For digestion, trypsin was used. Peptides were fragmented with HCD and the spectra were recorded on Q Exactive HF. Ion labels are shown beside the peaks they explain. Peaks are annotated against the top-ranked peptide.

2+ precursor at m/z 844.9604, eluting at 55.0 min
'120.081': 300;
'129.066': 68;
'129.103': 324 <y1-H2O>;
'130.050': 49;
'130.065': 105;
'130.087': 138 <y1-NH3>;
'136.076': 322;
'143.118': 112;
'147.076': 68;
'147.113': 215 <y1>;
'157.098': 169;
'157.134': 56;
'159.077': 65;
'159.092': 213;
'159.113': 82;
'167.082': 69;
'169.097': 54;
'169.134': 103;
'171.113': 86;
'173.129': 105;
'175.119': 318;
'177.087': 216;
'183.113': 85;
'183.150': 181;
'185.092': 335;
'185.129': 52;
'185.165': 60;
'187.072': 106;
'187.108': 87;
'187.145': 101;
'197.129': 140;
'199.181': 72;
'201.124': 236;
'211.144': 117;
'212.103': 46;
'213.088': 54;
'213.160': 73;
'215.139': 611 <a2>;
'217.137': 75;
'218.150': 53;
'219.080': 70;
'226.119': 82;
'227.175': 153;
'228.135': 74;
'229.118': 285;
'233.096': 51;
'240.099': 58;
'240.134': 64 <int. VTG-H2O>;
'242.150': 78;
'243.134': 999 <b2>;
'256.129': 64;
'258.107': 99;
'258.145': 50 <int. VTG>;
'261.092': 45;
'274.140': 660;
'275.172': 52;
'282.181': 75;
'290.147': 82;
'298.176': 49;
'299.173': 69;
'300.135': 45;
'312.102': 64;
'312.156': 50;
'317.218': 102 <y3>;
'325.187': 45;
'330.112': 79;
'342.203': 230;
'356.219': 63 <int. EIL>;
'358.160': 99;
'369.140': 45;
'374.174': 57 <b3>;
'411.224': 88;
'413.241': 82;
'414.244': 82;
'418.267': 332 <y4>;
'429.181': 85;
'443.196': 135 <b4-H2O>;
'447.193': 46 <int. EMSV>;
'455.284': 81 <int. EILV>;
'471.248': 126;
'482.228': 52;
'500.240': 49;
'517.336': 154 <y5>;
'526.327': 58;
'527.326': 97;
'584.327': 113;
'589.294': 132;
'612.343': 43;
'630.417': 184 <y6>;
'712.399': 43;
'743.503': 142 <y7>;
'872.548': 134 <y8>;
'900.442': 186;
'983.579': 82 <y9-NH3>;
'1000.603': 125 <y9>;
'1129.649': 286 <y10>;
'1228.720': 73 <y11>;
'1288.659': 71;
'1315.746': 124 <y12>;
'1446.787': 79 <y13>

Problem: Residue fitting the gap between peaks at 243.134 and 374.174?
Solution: The spacing comes out at 131.040. That corresponds to methionine (M), residue mass 131.040.

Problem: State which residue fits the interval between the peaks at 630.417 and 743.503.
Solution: Delta = 113.086; match: leucine or isoleucine (L/I) (residue mass 113.084).

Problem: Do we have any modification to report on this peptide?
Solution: Negative.

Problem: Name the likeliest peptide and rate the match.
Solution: IEMSVEQEILVTGIK 99%

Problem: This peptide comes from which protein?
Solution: ATP synthase F(1) complex catalytic subunit beta, mitochondrial (Atp5f1b, P56480), residues 174 to 188.